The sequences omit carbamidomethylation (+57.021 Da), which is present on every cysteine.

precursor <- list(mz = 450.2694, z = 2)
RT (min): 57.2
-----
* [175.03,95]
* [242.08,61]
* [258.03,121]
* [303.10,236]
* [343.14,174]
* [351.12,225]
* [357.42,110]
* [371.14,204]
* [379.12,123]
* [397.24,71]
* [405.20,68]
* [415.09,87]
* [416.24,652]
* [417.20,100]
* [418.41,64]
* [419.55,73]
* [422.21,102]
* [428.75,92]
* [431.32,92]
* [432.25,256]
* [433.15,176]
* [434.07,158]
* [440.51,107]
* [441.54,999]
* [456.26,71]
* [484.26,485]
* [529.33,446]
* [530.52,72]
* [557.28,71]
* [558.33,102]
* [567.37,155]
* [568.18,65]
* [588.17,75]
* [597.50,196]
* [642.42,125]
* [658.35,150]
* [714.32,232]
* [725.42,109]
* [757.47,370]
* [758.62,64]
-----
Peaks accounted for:
m/z 175.03: y1
m/z 303.10: y2
m/z 416.24: y3
m/z 529.33: y4
m/z 642.42: y5
m/z 757.47: y6
m/z 379.12: y6²⁺
m/z 258.03: b3
m/z 371.14: b4
m/z 484.26: b5
m/z 725.42: b7
m/z 343.14: a4
m/z 456.26: a5
m/z 441.54: parent-H2O²⁺
m/z 417.20: y3 13C
m/z 530.52: y4 13C
m/z 758.62: y6 13C
Sequences that fit:
1) AADLLIQR (99%)
Mass error: +0.7 ppm; Cleavages seen: 6 of 7; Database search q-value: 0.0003; Taxon: Thermaerobacillus caldiproteolyticus; Measured neutral mass: 898.524 Da; Stretches of unproven order: none

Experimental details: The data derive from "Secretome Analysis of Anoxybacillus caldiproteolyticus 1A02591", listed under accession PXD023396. organism=Thermaerobacillus caldiproteolyticus. Conditions of this sample: strain: 1A02591; material: culture supernatant (secretome); medium: casein medium (0.3% casein, 0.2% yeast extract, artificial seawater, pH 7.5); time: 12 h growth at 55°C; extract: TCA/acetone precipitated proteins, trypsin digest; genome: JAEILW000000000. The digest was prepared with trypsin. Acquired on LTQ Orbitrap Elite with CID. Fragment masses are of low resolution, good to about 0.5 m/z.